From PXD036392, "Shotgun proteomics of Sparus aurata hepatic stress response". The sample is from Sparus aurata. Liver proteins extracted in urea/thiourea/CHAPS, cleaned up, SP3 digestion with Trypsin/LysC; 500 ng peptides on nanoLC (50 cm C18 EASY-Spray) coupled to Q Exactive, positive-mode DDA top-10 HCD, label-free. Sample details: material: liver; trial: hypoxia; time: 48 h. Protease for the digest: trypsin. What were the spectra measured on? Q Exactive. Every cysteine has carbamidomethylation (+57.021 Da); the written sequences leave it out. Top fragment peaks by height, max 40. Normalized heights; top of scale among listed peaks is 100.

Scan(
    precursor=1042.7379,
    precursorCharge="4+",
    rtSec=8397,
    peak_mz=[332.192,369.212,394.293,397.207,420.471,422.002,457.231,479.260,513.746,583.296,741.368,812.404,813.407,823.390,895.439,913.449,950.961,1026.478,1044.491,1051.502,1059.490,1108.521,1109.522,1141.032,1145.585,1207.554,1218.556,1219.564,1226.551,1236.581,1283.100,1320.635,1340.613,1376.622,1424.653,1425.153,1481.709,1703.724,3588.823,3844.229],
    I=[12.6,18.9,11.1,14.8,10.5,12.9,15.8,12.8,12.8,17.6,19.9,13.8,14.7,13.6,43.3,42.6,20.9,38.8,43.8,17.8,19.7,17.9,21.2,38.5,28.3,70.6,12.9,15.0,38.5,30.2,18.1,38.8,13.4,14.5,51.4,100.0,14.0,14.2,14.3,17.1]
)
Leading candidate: AFVHQSAATMYLPADIGDYTDFYSSRDHATNVGIMFR - 0.90
Modified residues: none | Intensity explained: 66% | Bonds covered: 14 of 36 | Protein match: Fumarylacetoacetase (FAH, A0A671THW5) | Stretches of unproven order: A1-Q5, S6-A7, P13-A14, G17-Y19, T20-D21, F22-S25, R26-D27, H28-R37
Ions assigned:
* 1145.59 = y10+
* 950.96 = y16++
* 1226.55 = y21++
* 1283.10 = y22++
* 1340.61 = y23++
* 1424.65 = y25++
* 583.30 = b5+
* 741.37 = b7+
* 812.40 = b8+
* 913.45 = b9+
* 457.23 = b9++
* 1044.49 = b10+
* 1207.55 = b11+
* 1320.64 = b12+
* 1026.48 = b19++
* 1376.62 = b25++
* 895.44 = b9-H2O+
* 513.75 = b10-H2O++
* 397.21 = int(LPAD)
* 1425.15 = y25++ isotope